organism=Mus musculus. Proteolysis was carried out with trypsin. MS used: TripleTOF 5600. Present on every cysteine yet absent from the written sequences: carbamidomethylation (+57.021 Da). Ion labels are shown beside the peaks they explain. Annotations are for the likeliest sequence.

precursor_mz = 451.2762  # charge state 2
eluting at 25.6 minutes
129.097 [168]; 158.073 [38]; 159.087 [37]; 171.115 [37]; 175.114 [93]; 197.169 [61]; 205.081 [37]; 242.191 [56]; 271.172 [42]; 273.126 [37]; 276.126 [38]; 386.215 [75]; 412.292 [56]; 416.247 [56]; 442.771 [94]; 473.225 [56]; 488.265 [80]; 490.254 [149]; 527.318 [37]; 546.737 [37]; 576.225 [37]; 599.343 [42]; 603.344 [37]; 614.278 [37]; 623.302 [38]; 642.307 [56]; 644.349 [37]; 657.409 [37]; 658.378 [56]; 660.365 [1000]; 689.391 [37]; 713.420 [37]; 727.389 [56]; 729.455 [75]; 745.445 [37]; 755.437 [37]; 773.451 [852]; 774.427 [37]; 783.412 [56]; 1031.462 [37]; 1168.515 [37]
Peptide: no reliable match